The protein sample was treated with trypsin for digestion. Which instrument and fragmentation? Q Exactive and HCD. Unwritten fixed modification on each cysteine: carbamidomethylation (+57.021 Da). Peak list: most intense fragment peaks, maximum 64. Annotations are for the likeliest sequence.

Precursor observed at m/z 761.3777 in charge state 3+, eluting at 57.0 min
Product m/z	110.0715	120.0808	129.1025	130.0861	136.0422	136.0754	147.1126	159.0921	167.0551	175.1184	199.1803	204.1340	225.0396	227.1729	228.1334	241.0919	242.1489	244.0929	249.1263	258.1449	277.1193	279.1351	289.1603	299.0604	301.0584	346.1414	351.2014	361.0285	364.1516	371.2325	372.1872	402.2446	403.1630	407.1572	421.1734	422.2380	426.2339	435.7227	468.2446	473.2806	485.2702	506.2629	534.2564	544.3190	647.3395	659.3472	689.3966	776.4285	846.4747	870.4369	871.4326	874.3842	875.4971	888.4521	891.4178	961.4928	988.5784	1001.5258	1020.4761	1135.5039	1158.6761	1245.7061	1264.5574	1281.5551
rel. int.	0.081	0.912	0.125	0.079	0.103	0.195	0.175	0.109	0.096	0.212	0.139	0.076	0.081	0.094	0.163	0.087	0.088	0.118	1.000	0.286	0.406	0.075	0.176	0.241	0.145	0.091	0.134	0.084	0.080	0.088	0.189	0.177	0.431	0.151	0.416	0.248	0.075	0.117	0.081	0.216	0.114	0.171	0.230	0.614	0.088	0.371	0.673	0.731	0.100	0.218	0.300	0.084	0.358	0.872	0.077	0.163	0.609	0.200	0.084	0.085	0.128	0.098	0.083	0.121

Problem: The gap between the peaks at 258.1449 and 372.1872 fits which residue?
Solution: The observed gap, 114.0423, agrees with the residue mass of asparagine (N), 114.0429.

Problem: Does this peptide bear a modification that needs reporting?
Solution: No, there is none to report.

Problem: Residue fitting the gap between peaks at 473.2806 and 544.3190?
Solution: A residue mass of 71.0371, that of alanine (A), matches the observed gap of 71.0384.

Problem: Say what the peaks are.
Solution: 175.1184 (y1), 289.1603 (y2), 402.2446 (y3), 473.2806 (y4), 544.3190 (y5), 659.3472 (y6), 888.4521 (y8), 1001.5258 (y9), 258.1449 (b3), 372.1872 (b4), 485.2702 (b5), 891.4178 (b8), 1281.5551 (b11), 870.4369 (y8-H2O), 871.4326 (y8-NH3), 435.7227 (y8-H2O 2+), 468.2446 (b5-NH3), 874.3842 (b8-NH3), 1264.5574 (b11-NH3), 407.1572 (int(ENY)), 120.0808 (imm. F), 136.0754 (imm. Y)

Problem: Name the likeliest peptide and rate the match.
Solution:
1. SGLNIENYENFIQTDAAINR - 0.99

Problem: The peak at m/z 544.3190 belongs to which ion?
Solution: Ion: y5. m/z: 544.3190. Corresponds to the last 5 residues (AAINR), charge 1+.

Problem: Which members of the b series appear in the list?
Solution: b3, b4, b5, b8 and b11.

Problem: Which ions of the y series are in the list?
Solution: y1, y2, y3, y4, y5, y6, y8 and y9.

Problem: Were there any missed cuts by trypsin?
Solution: None present.